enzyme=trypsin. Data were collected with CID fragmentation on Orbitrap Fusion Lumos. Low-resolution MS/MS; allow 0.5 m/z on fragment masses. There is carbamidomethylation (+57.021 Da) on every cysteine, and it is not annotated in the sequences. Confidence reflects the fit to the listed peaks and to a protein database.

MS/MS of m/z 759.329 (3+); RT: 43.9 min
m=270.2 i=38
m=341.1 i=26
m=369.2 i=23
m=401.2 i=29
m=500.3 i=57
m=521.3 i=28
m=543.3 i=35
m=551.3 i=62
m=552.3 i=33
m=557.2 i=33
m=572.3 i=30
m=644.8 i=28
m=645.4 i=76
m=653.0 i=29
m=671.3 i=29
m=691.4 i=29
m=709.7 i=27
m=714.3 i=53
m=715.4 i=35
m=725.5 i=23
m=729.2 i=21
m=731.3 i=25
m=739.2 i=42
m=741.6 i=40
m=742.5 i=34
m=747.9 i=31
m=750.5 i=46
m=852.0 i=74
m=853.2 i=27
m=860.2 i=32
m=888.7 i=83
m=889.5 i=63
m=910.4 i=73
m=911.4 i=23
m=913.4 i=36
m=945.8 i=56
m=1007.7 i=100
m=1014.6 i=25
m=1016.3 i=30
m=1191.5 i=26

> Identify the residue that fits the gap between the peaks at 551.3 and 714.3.
The observed gap, 163.0, agrees with the residue mass of tyrosine (Y), 163.1.

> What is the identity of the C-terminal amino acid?
Arginine (R).

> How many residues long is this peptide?
Length: 20 residues.

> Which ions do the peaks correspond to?
y5 at 551.3, y6 +Y at 714.3, y9 +GDK at 1014.6, y10++ +A at 543.3, y13++ +IYD at 739.2, y16++ +DVE at 910.4, y17+++ +H at 653.0, y18++ +G at 1007.7, b5 at 572.3, b6 +V at 671.3, b8 +EI at 913.4, b10 +YD at 1191.5

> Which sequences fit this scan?
MMGHDVEIYDAGDKYGGMMR, 99%

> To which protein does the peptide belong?
dihydrouracil dehydrogenase (NAD(+)) (H641_03827, U1GK06), residues 161 to 180 (other genes whose proteins hold it: 1).